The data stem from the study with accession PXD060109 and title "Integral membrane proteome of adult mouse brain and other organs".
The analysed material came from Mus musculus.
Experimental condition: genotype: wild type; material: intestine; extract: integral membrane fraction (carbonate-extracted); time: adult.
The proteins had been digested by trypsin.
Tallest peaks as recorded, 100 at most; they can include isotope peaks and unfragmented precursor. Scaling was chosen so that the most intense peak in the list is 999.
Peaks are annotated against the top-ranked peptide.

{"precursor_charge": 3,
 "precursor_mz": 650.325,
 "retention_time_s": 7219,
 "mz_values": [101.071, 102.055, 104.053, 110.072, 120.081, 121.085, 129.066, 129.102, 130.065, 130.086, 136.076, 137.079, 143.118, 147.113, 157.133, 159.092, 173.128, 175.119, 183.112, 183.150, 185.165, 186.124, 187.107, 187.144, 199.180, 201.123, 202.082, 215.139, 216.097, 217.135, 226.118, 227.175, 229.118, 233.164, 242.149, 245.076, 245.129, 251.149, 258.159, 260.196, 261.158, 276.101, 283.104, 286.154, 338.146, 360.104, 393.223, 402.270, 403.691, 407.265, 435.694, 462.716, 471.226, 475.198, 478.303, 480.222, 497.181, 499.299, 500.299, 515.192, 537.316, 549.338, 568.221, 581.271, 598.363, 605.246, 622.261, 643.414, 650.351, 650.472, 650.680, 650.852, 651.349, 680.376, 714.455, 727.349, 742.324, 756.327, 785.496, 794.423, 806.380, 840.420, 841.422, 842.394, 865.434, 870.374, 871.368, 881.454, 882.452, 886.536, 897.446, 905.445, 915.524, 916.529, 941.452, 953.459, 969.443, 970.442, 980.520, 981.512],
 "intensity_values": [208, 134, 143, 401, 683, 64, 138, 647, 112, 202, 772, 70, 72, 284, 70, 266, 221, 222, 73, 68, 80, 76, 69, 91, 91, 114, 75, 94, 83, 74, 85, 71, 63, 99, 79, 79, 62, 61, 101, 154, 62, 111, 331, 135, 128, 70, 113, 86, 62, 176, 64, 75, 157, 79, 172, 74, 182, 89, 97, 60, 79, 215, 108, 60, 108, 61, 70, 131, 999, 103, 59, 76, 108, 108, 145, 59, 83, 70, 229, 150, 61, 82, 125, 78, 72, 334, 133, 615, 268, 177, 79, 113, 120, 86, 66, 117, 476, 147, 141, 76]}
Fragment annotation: 147.11 y1 +K, 260.20 y2 +L, 407.27 y3 +F, 478.30 y4 +A, 549.34 y5 +A, 680.38 y6 +M, 794.42 y7 +N, 881.45 y8 +S, 980.52 y9 +V, 129.07 b2 +GA, 276.10 b3 +M(+15.99), 756.33 b7, 870.37 b8 +N, 435.69 b8(2+), 969.44 b9 +V, 129.10 y1-H2O, 130.09 y1-NH3, 806.38 b8-CH4SO, 905.45 b9-CH4SO, 101.07 a2, 941.45 a9, 480.22 int. HENV, 102.06 imm(E), 104.05 imm(M), 110.07 imm(H), 120.08 imm(F), 121.09 imm(F) 13C, 882.45 y8 13C, 970.44 b9 13C
Candidate: GAM(+15.99)LTHENVVSNMAAFLK
P(correct): 99%
Modifications: oxidation on M3
Formula: C84H137N23O26S2
Calculated mass: 1947.9547 Da
Explained intensity: 42%
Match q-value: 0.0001
Source protein: Long-chain-fatty-acid--CoA ligase 5 (Acsl5, Q8JZR0)
Observed mass: 1947.953 Da
Residues the ladder does not order: G1-A2, L4-E7